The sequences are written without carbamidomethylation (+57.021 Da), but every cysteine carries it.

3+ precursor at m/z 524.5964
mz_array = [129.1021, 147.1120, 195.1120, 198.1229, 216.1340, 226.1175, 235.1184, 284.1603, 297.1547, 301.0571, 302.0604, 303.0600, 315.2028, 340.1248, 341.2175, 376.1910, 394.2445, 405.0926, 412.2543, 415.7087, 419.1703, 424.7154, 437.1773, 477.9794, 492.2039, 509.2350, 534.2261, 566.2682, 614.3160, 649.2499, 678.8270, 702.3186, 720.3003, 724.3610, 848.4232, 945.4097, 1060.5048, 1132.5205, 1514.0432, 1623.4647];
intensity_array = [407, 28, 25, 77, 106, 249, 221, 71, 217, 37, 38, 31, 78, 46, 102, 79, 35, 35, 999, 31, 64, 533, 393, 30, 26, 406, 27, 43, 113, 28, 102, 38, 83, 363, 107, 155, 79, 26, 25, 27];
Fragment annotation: 147.1120 -> y1 +K, 315.2028 -> y3 +PA, 412.2543 -> y4 +P, 614.3160 -> y6 +SD, 376.1910 -> y7(2+) +H, 848.4232 -> y8 +P, 424.7154 -> y8(2+), 1060.5048 -> y10 +PD, 566.2682 -> y11(2+) +A, 678.8270 -> y13(2+) +PQ, 216.1340 -> b2 +SK, 724.3610 -> b7, 129.1021 -> y1-18, 394.2445 -> y4-18, 415.7087 -> y8-18(2+), 198.1229 -> b2-18, 195.1120 -> internal PP, 226.1175 -> internal PQ, 235.1184 -> internal PH, 297.1547 -> internal PQA, 340.1248 -> internal HSD, 437.1773 -> internal DPHS, 509.2350 -> internal PQAPD, 534.2261 -> internal PDPHS
Call: SKPQAPDPHSDPPAK
Assignment confidence: 99%
Next best: nothing close
PTMs: none | Share of listed intensity explained: 85% | Cleavages seen: 9 of 14 | From protein: Transmembrane protein C1orf162 (C1orf162, Q8NEQ5) | Organism: Homo sapiens | Observed mass: 1570.767 Da | Order taken from the database: S1-K2, P3-Q4, P6-D7, S10-D11, P13-A14

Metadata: Sampled organism(s): Homo sapiens. Peptide fragmentation: HCD.